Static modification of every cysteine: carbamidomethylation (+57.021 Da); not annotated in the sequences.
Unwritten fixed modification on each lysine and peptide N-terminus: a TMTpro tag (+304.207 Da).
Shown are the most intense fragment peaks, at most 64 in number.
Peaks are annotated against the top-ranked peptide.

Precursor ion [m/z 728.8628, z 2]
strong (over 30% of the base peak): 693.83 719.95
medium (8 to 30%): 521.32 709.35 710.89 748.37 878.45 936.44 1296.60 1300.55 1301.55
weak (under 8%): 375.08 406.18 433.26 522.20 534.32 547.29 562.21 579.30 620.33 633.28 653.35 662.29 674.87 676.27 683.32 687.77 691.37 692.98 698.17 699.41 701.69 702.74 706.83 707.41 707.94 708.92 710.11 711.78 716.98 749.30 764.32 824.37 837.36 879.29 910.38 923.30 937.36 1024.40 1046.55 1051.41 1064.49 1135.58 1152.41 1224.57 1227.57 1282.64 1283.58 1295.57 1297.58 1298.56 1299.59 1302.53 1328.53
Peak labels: 579.30 (y4+), 837.36 (y7+ +SGN), 936.44 (y8+ +V), 1051.41 (y9+ +D), 406.18 (b1+ +T), 521.32 (b2+ +D), 707.41 (b4+ +VS), 878.45 (b6+ +GN), 1135.58 (b8+ +PC), 1282.64 (b9+ +F), 562.21 (y4-NH3+), 719.95 (p-H2O++), 522.20 (b2+ isotope), 879.29 (b6+ isotope), 937.36 (y8+ isotope), 1283.58 (b9+ isotope)
Putative peptide: TDVSGNPCFR - 0.99
PTMs: only the fixed ones; Molecular formula: C55[13C]7H98N16[15N]2O20S; Source protein: Siderophore biosynthesis non-ribosomal peptide synthetase modules (KY5_0493, A0A291Q199); Position in protein: 301-310; Species: Streptomyces formicae; Observed mass: 1455.711 Da; Residues the ladder does not order: G5-N6, P7-C8

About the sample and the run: The sample was obtained from Streptomyces formicae. Sample conditions: material: whole-cell biomass; medium: SFM agar; time: 5 days growth. Proteins were cut into peptides with trypsin. Spectra from Orbitrap Eclipse, fragmentation method CID. Fragment masses are of low resolution, good to about 0.5 m/z.